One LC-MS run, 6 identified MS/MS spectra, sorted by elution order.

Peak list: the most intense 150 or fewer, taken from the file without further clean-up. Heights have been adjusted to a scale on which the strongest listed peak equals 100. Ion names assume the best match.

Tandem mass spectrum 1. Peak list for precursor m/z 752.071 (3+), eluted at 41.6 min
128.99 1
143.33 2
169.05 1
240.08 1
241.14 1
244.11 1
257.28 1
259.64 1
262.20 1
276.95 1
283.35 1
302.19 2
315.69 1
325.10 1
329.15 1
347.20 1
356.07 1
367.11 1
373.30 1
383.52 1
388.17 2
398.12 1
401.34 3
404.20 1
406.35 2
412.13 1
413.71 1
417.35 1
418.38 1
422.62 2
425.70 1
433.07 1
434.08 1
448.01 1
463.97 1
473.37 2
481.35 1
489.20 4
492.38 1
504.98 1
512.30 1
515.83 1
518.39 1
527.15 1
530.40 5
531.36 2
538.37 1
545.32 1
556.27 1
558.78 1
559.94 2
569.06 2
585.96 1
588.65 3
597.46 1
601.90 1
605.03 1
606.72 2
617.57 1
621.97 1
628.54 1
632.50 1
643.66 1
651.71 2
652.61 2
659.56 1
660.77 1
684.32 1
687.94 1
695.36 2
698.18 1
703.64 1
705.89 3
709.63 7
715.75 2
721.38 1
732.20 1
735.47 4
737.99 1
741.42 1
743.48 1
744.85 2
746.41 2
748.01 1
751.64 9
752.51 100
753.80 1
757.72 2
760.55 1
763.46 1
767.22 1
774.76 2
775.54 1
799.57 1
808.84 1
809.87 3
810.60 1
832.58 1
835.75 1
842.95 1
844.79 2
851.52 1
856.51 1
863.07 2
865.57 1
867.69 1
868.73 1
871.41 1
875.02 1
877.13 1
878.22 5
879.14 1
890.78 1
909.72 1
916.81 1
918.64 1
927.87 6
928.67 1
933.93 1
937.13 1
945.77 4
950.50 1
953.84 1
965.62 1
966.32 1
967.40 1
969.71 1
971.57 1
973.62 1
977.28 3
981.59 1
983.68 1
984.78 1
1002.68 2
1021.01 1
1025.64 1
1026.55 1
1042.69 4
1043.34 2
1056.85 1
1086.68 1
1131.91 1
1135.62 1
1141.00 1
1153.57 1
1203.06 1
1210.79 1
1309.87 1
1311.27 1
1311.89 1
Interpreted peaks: 473.37 is y4+, 530.40 is y5+, 945.77 is y9+, 601.90 is y12++, 809.87 is y16++, 878.22 is y17++, 927.87 is y18++, 977.28 is y19++, 1042.69 is y20++, 302.19 is b3+, 401.34 is b4+, 981.59 is b9+, 1210.79 is b12+, 705.89 is b14++, 863.07 is b17++, 143.33 is a2+, 746.41 is precursor-H2O+++, 531.36 is y5+ iso1
Peptide call: AVMVVHNETATGVTSNIGAVRK
Reliability: very high, 99%

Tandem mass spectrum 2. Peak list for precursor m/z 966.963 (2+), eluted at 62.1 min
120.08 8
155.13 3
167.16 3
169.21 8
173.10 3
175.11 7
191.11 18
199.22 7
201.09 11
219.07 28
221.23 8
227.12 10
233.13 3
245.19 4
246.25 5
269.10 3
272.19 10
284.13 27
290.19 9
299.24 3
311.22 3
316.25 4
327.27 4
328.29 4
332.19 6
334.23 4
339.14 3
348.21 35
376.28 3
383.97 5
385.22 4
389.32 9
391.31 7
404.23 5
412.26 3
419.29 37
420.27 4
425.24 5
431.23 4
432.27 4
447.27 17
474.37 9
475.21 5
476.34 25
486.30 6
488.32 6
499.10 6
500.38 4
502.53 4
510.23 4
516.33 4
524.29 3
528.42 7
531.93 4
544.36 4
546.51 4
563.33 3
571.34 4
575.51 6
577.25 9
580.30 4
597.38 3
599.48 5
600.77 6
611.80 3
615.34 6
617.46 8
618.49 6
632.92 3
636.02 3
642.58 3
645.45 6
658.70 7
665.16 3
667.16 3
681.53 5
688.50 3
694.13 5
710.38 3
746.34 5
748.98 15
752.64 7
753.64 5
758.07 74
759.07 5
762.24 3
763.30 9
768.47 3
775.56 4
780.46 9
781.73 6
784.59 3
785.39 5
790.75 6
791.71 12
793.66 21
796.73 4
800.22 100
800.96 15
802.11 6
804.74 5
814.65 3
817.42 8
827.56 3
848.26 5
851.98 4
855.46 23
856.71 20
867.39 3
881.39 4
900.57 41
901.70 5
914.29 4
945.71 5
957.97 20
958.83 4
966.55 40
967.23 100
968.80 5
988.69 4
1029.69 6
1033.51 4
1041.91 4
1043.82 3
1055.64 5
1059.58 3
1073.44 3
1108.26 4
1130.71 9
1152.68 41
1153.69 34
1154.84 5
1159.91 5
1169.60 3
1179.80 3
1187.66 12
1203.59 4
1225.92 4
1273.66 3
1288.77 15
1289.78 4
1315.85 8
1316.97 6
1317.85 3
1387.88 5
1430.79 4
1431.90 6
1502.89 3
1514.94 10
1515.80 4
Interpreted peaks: 175.11 is y1+, 290.19 is y2+, 389.32 is y3+, 476.34 is y4+, 575.51 is y5+, 688.50 is y6+, 900.57 is y8+, 1029.69 is y9+, 1130.71 is y10+, 1187.66 is y11+, 1288.77 is y12+, 1514.94 is y14+, 758.07 is y14++, 793.66 is y15++, 219.07 is b2+, 348.21 is b3+, 419.29 is b4+, 516.33 is b5+, 645.45 is b6+, 746.34 is b7+, 1033.51 is b10+, 272.19 is y2-H2O+, 748.98 is y14-H2O++, 201.09 is b2-H2O+, 785.39 is b8-H2O+, 191.11 is a2+, 391.31 is a4+, 488.32 is a5+, 617.46 is a6+, 957.97 is precursor-H2O++, 420.27 is b4+ iso1, 901.70 is y8+ iso1, 1289.78 is y12+ iso1, 1515.80 is y14+ iso1
Peptide call: FAEAPETGTEPDLVSVDR
Reliability: very high, 99%

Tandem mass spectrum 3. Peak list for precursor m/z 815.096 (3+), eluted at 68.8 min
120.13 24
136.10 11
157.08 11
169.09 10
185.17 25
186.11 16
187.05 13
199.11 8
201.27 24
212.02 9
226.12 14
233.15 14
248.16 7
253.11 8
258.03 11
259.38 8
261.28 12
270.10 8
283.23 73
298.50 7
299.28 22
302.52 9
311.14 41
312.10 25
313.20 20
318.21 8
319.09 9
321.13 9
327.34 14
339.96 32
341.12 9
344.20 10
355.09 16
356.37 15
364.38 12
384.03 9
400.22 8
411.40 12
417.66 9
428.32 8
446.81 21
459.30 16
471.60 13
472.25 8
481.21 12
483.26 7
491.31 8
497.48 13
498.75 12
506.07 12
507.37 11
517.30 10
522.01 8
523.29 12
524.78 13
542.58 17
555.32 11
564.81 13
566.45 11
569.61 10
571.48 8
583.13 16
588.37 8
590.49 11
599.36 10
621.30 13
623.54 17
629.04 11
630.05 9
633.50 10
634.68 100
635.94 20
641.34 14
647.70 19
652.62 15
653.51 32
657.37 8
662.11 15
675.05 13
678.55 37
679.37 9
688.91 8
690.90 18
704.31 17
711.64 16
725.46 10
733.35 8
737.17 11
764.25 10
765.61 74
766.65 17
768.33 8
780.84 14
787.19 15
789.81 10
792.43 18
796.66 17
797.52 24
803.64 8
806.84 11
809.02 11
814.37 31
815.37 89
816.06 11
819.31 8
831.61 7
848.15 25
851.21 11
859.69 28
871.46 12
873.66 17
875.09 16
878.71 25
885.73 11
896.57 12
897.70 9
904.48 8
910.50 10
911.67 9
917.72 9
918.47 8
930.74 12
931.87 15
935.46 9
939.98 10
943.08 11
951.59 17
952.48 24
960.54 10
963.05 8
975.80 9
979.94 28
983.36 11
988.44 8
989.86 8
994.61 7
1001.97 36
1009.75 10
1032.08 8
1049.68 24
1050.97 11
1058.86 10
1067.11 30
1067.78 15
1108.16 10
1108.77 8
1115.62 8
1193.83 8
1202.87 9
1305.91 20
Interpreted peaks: 411.40 is y3+, 678.55 is y6+, 339.96 is y6++, 765.61 is y7+, 878.71 is y8+, 1305.91 is y13+, 653.51 is y13++, 859.69 is y17++, 896.57 is b8+, 507.37 is b4-H2O+, 283.23 is a2+, 679.37 is y6+ iso1, 766.65 is y7+ iso1, 897.70 is b8+ iso1
Peptide call: FYITNSGLQNPTGATLSPVAVHR
Reliability: very high, 99%

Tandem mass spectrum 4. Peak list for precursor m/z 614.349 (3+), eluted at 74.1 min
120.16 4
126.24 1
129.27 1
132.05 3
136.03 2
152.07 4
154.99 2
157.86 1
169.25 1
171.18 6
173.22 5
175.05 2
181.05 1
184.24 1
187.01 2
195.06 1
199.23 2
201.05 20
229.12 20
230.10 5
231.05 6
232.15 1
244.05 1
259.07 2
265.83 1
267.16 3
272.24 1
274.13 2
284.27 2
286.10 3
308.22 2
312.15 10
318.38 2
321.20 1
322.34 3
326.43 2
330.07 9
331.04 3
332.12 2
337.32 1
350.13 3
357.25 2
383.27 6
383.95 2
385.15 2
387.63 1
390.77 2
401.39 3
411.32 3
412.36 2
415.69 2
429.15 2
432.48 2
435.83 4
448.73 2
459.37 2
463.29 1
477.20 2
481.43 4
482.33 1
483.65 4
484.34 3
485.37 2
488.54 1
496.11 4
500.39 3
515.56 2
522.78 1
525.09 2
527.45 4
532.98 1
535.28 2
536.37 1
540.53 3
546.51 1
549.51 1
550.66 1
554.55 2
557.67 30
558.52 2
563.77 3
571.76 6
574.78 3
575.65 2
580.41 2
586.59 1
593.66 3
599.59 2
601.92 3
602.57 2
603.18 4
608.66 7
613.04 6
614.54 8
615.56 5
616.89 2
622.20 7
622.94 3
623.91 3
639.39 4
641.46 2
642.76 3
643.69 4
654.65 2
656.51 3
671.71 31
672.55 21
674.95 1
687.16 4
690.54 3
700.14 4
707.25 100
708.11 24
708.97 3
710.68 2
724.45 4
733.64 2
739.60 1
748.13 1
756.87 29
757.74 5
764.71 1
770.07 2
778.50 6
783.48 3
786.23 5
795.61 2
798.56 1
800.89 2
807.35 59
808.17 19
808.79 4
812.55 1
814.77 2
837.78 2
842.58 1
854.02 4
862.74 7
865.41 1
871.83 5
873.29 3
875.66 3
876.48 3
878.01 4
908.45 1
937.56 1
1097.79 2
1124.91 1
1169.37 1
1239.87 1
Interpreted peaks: 175.05 is y1+, 557.67 is y9++, 671.71 is y11++, 707.25 is y12++, 756.87 is y13++, 807.35 is y14++, 229.12 is b2+, 330.07 is b3+, 429.15 is b4+, 312.15 is b3-H2O+, 201.05 is a2+
Peptide call: VETVAVEPMLTVLQRR
Reliability: very high, 99%

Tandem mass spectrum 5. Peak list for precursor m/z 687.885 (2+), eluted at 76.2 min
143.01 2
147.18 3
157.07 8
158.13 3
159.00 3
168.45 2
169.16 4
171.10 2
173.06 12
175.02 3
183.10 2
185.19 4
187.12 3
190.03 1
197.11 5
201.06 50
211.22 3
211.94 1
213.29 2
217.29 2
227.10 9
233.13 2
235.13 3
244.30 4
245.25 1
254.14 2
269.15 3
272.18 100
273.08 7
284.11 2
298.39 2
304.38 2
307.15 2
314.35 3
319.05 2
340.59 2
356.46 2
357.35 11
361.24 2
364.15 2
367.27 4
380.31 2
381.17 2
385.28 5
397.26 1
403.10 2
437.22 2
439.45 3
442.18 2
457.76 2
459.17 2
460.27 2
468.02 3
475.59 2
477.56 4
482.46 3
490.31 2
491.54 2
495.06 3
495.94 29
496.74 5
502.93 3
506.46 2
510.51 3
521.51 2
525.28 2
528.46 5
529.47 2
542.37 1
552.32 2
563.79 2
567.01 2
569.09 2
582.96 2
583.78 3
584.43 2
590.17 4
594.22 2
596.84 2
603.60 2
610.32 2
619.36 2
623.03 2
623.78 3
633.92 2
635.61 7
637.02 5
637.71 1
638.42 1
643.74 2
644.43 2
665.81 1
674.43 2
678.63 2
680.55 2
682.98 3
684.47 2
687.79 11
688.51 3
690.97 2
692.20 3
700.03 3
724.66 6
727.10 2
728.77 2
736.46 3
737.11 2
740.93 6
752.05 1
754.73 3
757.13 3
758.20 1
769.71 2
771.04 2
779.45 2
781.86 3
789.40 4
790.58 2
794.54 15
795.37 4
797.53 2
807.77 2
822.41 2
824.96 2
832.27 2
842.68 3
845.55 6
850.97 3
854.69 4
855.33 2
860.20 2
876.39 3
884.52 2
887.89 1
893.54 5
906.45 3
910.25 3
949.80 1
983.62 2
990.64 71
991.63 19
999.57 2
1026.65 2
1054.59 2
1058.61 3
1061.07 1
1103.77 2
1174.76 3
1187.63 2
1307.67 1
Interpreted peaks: 794.54 is y6+, 893.54 is y7+, 990.64 is y8+, 495.94 is y8++, 1174.76 is y10+, 201.06 is b2+, 272.18 is b3+, 482.46 is b5+, 157.07 is y1-H2O+, 183.10 is b2-H2O+, 367.27 is b4-H2O+, 173.06 is a2+, 244.30 is a3+, 357.35 is a4+, 845.55 is a8+, 795.37 is y6+ iso1, 991.63 is y8+ iso1
Peptide call: SLAIPVYEVVER
Reliability: very high, 99%

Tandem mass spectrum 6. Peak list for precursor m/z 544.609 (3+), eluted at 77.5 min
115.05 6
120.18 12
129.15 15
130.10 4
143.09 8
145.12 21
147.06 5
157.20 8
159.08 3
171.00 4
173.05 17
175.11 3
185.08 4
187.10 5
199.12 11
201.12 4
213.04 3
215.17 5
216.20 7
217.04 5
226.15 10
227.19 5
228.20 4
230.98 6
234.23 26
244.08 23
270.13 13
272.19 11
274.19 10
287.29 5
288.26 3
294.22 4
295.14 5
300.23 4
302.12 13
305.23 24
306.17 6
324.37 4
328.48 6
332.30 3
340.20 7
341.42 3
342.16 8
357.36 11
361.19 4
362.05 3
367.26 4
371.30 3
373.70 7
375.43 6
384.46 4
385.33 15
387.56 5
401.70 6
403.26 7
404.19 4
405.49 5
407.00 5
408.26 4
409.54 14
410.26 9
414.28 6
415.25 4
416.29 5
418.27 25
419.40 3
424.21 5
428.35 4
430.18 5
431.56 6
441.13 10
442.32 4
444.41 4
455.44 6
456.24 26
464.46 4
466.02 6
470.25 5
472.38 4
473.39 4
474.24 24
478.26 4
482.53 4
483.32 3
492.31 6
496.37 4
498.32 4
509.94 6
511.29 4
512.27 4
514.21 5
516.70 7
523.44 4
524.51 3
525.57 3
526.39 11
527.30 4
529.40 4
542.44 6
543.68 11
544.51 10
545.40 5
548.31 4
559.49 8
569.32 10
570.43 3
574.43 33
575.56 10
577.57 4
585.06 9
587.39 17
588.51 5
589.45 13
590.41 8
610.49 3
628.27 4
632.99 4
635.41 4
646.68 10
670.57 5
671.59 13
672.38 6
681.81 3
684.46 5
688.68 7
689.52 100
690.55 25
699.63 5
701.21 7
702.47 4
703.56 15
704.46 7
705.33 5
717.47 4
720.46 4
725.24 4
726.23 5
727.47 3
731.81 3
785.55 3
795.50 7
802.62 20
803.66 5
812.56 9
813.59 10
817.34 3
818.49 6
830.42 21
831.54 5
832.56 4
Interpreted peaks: 234.23 is y2+, 305.23 is y3+, 418.27 is y4+, 574.43 is y6+, 689.52 is y7+, 802.62 is y8+, 403.26 is b4+, 474.24 is b5+, 587.39 is b6+, 830.42 is b8+, 129.15 is y1-H2O+, 270.13 is b3-H2O+, 456.24 is b5-H2O+, 569.32 is b6-H2O+, 145.12 is a2+, 419.40 is y4+ iso1, 570.43 is b6-H2O+ iso1, 575.56 is y6+ iso1, 588.51 is b6+ iso1, 690.55 is y7+ iso1, 803.66 is y8+ iso1, 831.54 is b8+ iso1
Peptide call: ATDDAINEIDGVLASK
Reliability: very high, 99%

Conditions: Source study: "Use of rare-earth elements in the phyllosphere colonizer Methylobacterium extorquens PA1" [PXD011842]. Taxon: Methylorubrum extorquens PA1. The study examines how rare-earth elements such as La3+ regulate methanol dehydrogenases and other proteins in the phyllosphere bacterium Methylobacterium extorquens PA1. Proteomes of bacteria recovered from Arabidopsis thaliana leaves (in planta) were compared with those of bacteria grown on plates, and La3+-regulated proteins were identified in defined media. enzyme=trypsin. Acquired on Orbitrap Fusion with HCD. Fragment masses are of low resolution, good to about 0.5 m/z.